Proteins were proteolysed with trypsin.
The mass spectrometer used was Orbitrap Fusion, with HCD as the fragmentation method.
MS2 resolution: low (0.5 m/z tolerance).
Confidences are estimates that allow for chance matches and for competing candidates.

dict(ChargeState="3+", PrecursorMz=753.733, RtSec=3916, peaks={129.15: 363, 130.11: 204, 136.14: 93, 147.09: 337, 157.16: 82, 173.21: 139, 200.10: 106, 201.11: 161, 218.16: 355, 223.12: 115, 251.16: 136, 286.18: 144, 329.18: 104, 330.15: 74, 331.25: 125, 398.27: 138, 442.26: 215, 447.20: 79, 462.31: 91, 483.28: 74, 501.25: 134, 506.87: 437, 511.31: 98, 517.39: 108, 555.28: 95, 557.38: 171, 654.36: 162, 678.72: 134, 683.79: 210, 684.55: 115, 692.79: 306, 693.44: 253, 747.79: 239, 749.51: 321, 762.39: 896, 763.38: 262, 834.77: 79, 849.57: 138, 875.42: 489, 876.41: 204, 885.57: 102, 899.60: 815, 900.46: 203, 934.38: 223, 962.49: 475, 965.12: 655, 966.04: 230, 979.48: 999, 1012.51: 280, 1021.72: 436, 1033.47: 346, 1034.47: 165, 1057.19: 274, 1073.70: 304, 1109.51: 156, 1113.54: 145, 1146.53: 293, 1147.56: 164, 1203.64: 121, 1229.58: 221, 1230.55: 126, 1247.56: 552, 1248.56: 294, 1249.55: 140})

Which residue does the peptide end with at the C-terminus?
Lysine (K)

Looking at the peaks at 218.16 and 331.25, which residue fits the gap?
Observed 113.09, residue mass 113.08, matched to leucine or isoleucine (L/I).

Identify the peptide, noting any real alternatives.
ISFVDRSEVLTHIGNEMLAK
Probability correct: 0.99
Alternative assignments: none

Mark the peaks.
ion	m/z
y7	762.39
b16 2+	899.60
b17 2+	965.12
b11	1247.56
y8	875.42
y9 2+	506.87
b18 2+	1021.72
y1-H2O	129.15
y2	218.16
b9	1033.47
y1	147.09
b13 2+	749.51
b12 2+	692.79
y19 2+	1073.70
b11 iso1	1248.56
b10	1146.53
y9	1012.51
b19 2+	1057.19
y7 iso1	763.38
p-H2O 3+	747.79
b8	934.38
b11-H2O	1229.58
b12-H2O 2+	683.79
y8 iso1	876.41
y10 2+	557.38
b9 iso1	1034.47
b10 iso1	1147.56
y12-H2O 2+	654.36
b2	201.11
y10	1113.54
y15 2+	849.57
b11-H2O iso1	1230.55
y3	331.25
b9 2+	517.39
y2-H2O	200.10
y4	462.31
b4	447.20
b15 2+	834.77

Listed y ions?
y1, y2, y3, y4, y7, y8, y9, y10, y15 and y19.

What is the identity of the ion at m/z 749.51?
m/z 749.51, ion b13 2+, the first 13 residues (ISFVDRSEVLTHI), charge 2+.